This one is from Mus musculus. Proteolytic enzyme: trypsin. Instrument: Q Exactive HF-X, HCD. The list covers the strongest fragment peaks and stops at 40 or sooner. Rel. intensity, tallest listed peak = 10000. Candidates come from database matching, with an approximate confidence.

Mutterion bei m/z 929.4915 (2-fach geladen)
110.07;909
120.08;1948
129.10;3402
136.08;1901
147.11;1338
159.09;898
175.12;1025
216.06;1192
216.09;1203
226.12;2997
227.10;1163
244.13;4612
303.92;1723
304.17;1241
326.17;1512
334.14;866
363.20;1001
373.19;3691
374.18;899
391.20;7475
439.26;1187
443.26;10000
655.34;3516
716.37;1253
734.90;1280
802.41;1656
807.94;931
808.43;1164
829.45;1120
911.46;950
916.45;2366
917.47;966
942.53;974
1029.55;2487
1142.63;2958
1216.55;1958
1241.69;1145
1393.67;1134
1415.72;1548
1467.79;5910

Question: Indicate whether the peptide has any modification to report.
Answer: No, none to report.

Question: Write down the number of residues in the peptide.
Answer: 16 residues.

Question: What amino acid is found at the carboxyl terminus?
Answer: Lysine (K)

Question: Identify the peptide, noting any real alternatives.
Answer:
* DKFPEVIINFPDPAQK - 0.99

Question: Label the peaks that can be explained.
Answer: y1 147.11, y4 443.26, y6 655.34, y7 802.41, y8 916.45, y9 1029.55, y10 1142.63, y11 1241.69, y13 1467.79, y14^2 807.94, b2 244.13, b3 391.20, b6 716.37, b7 829.45, b8 942.53, b12 1415.72, y1-18 129.10, b2-18 226.12, b2-17 227.10, b3-18 373.19, b3-17 374.18, a3 363.20, int(PEV) 326.17, int(PEVI) 439.26, imm F 120.08, y14^2 iso1 808.43

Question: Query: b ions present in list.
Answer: b2, b3, b6, b7, b8 and b12.